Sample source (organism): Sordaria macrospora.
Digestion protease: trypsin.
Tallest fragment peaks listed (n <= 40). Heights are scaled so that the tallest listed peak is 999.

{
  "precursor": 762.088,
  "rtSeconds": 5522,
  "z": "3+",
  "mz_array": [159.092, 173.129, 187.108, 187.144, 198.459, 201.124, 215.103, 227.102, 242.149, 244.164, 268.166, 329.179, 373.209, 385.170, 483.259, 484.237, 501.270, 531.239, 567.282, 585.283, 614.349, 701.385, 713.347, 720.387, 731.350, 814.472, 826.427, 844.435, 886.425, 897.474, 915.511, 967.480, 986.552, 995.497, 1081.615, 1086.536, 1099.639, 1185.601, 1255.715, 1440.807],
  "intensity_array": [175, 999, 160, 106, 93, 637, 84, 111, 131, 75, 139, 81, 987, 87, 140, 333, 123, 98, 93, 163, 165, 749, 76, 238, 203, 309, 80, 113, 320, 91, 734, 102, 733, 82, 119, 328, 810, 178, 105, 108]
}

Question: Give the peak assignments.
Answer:
| m/z | ion |
|---|---|
| 373.209 | y3 |
| 187.108 | y3++ |
| 501.270 | y4 |
| 614.349 | y5 |
| 701.385 | y6 |
| 814.472 | y7 |
| 915.511 | y8 |
| 986.552 | y9 |
| 1099.639 | y10 |
| 1255.715 | y12 |
| 1440.807 | y14 |
| 201.124 | b2 |
| 731.350 | b7 |
| 844.435 | b8 |
| 1086.536 | b11 |
| 1185.601 | b12 |
| 483.259 | y4-H2O |
| 484.237 | y4-NH3 |
| 1081.615 | y10-H2O |
| 385.170 | b4-H2O |
| 585.283 | b6-H2O |
| 713.347 | b7-H2O |
| 826.427 | b8-H2O |
| 897.474 | b9-H2O |
| 173.129 | a2 |
| 227.102 | int PE |
| 242.149 | int IQ |

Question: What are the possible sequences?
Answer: TVSDSIQIANGVLATLSIQPEK - 0.99

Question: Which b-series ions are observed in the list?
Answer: b2, b7, b8, b11 and b12.